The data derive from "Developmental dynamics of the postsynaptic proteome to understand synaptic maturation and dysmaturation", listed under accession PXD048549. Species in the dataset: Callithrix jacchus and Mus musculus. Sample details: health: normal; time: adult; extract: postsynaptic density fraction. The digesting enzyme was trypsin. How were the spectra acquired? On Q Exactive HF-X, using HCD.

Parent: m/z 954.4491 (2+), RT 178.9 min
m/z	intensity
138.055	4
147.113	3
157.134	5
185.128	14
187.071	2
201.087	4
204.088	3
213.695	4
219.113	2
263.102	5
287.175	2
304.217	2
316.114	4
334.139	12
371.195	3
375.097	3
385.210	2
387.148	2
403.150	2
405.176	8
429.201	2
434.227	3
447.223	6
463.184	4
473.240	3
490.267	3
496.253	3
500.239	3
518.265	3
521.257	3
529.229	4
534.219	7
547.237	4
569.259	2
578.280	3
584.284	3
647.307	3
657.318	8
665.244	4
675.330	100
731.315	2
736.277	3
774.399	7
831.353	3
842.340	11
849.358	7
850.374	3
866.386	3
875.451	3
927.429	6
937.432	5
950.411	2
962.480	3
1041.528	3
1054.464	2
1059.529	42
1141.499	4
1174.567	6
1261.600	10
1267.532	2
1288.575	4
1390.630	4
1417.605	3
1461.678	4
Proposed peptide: IAFDAESDPSTVPGSGTEK
P(correct): 99%
Close rivals: none
Mass error: +2.1 ppm
Intensity explained: 74%
Bonds covered: 14 of 18
Source protein: Engulfment and cell motility 2 (ELMO2, F7IJQ9)
Species: Callithrix jacchus
Neutral mass: 1906.884 Da
Order not shown by the fragments: I1-A2, F3-D4, G16-E18
Fragment ions: 147.113 [y1]; 157.134 [a2]; 185.128 [b2]; 187.071 [internal DA]; 201.087 [internal AE]; 219.113 [internal AF]; 263.102 [internal FD]; 316.114 [internal DAE]; 334.139 [internal AFD]; 385.210 [internal PSTV]; 403.150 [internal DAES]; 405.176 [internal AFDA]; 434.227 [y4]; 447.223 [b4]; 463.184 [internal FDAE]; 490.267 [a5]; 518.265 [b5]; 521.257 [y5]; 529.229 [internal PGSGTE]; 578.280 [y6]; 647.307 [b6]; 657.318 [y7-H2O]; 675.330 [y7]; 774.399 [y8]; 831.353 [b8-H2O]; 849.358 [b8]; 875.451 [y9]; 962.480 [y10]; 1041.528 [y11-H2O]; 1059.529 [y11]; 1174.567 [y12]; 1261.600 [y13]; 1390.630 [y14]; 1461.678 [y15]